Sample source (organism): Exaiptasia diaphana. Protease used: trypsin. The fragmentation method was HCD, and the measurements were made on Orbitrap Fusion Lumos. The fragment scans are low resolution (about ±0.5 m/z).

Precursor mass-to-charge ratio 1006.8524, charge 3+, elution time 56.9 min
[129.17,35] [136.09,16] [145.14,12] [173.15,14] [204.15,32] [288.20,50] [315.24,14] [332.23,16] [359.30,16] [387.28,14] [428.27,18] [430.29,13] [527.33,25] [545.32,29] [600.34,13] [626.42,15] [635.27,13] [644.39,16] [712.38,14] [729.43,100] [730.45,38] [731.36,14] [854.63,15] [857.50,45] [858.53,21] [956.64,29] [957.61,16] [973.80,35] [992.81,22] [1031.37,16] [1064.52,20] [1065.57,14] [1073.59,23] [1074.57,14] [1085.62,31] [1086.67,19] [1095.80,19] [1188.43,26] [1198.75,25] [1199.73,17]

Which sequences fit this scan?
TADVSAVWKDPTYTGDILEVKPSNVNAK
Posterior probability: 98%

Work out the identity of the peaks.
ion	m/z
y7	729.43
b3	288.20
y8	857.50
y7 isotope	730.45
y18(2+)	973.80
y1-H2O	129.17
y10	1085.62
y5 or b6	545.32
y9	956.64
y21(2+)	1188.43
y11	1198.75
b6-H2O or y5-H2O	527.33
b10	1073.59
y8 isotope	858.53
y10 isotope	1086.67
y11 isotope	1199.73
Imm-Y	136.09
y3	332.23
y9 isotope	957.61
y19(2+)	1031.37
b7	644.39
b7-H2O	626.42
b16(2+)	854.63
b4	387.28
y3-NH3	315.24
b10 isotope	1074.57
y7-NH3	712.38
b2	173.15
y11(2+)	600.34
a2	145.14

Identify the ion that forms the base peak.
m/z 729.43 = y7; the last 7 residues (PSNVNAK), charge 1+.